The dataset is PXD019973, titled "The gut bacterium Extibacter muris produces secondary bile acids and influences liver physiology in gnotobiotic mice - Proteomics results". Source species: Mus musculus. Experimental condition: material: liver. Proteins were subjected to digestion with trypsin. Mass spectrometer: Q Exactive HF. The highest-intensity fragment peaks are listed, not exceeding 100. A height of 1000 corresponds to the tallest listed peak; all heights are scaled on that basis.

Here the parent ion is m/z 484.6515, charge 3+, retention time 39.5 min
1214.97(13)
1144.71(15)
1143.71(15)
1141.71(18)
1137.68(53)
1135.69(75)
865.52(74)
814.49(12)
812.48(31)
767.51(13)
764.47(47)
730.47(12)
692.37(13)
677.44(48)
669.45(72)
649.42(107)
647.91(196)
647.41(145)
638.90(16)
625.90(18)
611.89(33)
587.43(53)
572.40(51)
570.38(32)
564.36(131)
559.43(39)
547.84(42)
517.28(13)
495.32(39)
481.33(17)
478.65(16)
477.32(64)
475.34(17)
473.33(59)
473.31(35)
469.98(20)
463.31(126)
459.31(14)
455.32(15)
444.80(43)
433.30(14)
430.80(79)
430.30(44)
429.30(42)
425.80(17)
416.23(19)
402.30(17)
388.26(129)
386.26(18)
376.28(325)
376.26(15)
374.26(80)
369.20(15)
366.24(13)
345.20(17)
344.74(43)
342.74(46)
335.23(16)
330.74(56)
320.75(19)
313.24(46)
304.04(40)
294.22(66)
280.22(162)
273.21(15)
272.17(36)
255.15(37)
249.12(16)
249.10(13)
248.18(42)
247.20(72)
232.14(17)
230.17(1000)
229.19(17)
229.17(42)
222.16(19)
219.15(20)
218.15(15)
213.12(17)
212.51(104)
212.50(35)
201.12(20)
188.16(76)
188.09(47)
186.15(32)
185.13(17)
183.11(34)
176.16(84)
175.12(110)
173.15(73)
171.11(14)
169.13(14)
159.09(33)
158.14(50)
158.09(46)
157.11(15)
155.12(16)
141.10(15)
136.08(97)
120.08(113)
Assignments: intact tag at 230.17, y1 at 376.28, y3 at 564.36, b3^2+ at 388.26, y2 at 463.31, y6 at 865.52, b1^2+ at 294.22, b1 at 587.43, y4 at 677.44, y5 at 764.47, b2^2+ at 344.74, b4^2+ at 444.80, a1 at 559.43, b5^2+ at 495.32, precursor-18^3+ at 478.65
Best match: (+229.16)-K(+229.16)TSLTSK(+229.16)
Reliability: firm
Elemental formula: C56[13C]12H121N12[15N]3O18 | Precursor error: -0.1 ppm | Matched intensity: 39% | Backbone bonds with an ion: 6 of 6 | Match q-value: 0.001 | Measured neutral mass: 1450.933 Da | Order not shown by the fragments: none